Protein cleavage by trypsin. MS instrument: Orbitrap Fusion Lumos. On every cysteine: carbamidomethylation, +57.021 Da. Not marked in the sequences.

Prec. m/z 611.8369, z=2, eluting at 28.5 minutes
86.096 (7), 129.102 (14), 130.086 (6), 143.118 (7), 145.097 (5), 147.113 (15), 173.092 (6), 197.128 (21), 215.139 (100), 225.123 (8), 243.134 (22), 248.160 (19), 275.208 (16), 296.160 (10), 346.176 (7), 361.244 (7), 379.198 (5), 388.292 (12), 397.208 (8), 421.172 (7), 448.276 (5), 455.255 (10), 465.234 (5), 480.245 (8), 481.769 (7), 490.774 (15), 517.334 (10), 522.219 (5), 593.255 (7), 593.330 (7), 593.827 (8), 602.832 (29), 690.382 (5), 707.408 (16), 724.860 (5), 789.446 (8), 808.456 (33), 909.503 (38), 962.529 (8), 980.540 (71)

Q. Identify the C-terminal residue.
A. K (lysine).

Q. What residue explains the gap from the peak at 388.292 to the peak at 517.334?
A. Observed 129.042, residue mass 129.043, matched to glutamate (E).

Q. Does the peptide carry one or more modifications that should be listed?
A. Yes, report oxidation to kynurenine on W6.

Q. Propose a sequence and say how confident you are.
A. EIATTW[Trp->Kynurenin]EIKK
Chance of being right: 90%

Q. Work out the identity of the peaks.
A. 86.096 is L/I immonium, 129.102 is y1-H2O, 130.086 is y1-NH3, 145.097 is AT-CO internal, 147.113 is y1, 173.092 is AT internal, 215.139 is a2, 225.123 is b2-H2O, 243.134 is b2, 275.208 is y2, 296.160 is b3-H2O, 388.292 is y3, 397.208 is b4-H2O, 421.172 is TW[Trp->Kynurenin]E internal, 455.255 is y7^2+, 481.769 is y8-H2O^2+, 490.774 is y8^2+, 517.334 is y4, 522.219 is TTW[Trp->Kynurenin]E internal, 602.832 is p-H2O^2+, 690.382 is y5-NH3, 707.408 is y5, 808.456 is y6, 909.503 is y7, 962.529 is y8-H2O, 980.540 is y8

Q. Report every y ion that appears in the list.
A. y1, y2, y3, y4, y5, y6, y7 and y8.

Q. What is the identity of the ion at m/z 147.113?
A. The ion y1 accounts for m/z 147.113: the last residue (K), charge 1+.

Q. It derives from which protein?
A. DNA-binding protein (CUC04_01980, A0A2G9IEU9), residues 313 to 322; it is shared, with other genes numbering 10.